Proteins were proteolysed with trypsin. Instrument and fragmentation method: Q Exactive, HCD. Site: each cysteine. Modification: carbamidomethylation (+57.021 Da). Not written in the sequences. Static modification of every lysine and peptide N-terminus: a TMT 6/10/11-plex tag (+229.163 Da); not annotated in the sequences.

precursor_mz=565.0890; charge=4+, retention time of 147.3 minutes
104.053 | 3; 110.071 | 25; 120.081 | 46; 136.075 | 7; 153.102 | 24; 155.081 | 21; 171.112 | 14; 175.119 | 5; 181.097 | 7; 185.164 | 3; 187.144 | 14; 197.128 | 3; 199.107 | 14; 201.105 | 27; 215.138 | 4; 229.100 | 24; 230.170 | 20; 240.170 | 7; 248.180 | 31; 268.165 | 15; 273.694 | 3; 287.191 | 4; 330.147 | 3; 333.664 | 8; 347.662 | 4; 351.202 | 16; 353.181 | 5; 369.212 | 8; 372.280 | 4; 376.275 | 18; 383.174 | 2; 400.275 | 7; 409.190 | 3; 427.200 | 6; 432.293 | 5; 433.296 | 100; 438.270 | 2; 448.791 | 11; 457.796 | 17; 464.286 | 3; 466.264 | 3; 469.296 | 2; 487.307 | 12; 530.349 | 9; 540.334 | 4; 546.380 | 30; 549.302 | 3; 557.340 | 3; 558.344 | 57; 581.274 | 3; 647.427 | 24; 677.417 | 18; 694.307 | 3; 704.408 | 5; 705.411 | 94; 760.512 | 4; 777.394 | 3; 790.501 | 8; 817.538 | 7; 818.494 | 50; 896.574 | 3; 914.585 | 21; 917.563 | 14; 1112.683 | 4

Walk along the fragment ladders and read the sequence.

The neutral mass calculated from the precursor m/z 565.0890 and charge 4+ is 2256.327 Da.

Beginning at water plus a proton (19.018), read the y ions from the C-terminus:
y1 376.275: +357.257 = K(+229.16)
y2 433.296: +57.021 = G
y3 546.380: +113.084 = L/I
y4 647.427: +101.047 = T
y5 760.512: +113.085 = L/I
y6 817.538: +57.026 = G
y7 914.585: +97.047 = P
y9 1112.683: +198.098 = a gap that could be P + T
From the last y ion to the whole peptide (MH+): 1144.65 = unidentified residues

b series, N-terminal residue first, counted from a proton (1.007):
b1 287.191: +286.184 = G with the terminal +229.16
b2 400.275: +113.084 = L/I
b3 487.307: +87.032 = S
b4 558.344: +71.037 = A
b5 705.411: +147.067 = F
b6 818.494: +113.083 = L/I
b7 917.563: +99.069 = V

Joining the ladders at b 917.563 and y 1112.683: 228.10 = a gap that could be D + L/I, or E + V, or M + P, or N + N

Sequence with mass gaps: GLSAFLV<gap 228.10><gap 198.098>PGLTLGK. L stands for leucine or isoleucine, which have the same mass.

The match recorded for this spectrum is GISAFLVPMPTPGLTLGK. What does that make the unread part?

- PM: calculated 228.093, observed 228.10
- PT: calculated 198.100, observed 198.098
Total: 2256.332 Da calculated, 2256.327 Da from the precursor.

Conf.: near certain
Fragment ions:
433.296  y2
705.411  b5
558.344  b4
818.494  b6
120.081  F immonium
546.380  y3
201.105  internal PM-CO
229.100  internal PM
647.427  y4
155.081  internal PG
914.585  y7
230.170  tag ion
376.275  y1
677.417  a5
457.796  y7^2
268.165  internal PGL
171.112  internal GL
187.144  internal LT-CO
917.563  b7
199.107  internal PT
487.307  b3
448.791  y7-H2O^2
530.349  a4
790.501  a6
369.212  internal TPGL
181.097  internal PT-H2O
400.275  b2
817.538  y6
427.200  internal PMPT
353.181  internal PTPG
372.280  a2
540.334  b4-H2O
1112.683  y9
287.191  b1
215.138  internal LT
760.512  y5
581.274  internal PMPTPG
330.147  internal MPT
197.128  internal VP
896.574  y7-H2O
466.264  internal PTPGL
104.053  M immonium
273.694  y3^2
469.296  b3-H2O